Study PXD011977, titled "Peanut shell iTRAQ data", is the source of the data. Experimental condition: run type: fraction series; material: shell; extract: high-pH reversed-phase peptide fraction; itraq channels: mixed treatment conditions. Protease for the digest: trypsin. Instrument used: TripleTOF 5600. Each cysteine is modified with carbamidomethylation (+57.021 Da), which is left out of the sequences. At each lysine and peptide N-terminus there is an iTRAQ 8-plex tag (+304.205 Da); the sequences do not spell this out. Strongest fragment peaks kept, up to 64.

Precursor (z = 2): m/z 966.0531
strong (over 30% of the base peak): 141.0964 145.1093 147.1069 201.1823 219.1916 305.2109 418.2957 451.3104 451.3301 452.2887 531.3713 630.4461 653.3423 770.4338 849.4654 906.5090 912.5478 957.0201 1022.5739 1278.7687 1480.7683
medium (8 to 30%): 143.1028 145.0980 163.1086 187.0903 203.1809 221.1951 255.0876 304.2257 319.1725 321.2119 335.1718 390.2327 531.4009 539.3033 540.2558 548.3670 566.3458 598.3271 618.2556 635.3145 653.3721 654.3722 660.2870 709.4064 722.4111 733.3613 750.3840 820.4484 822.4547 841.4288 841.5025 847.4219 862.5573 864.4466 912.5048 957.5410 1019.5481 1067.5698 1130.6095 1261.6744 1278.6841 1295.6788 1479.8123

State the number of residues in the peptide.
Length: 13 residues.

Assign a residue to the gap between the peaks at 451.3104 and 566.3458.
Peak-to-peak difference 115.0354; matches aspartate (D), residue mass 115.0269.

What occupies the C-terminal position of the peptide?
Lysine, symbol K.

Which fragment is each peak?
tag ion = 305.2109; y1 = 451.3104; b1 = 452.2887; b2 = 539.3033; y2 = 566.3458; y4 = 770.4338; b5 = 849.4654; b6 = 906.5090; y6 = 912.5048; precursor-NH3 2+ = 957.5410; y12 = 1479.8123; b12 = 1480.7683

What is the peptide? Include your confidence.
FSNPVGLAAGFDK
Confidence: 0.99
Competing matches: nothing close

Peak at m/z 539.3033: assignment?
mz=539.3033; ion=b2; description=the first 2 residues (FS), charge 1+

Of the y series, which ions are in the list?
y1, y2, y4, y6 and y12.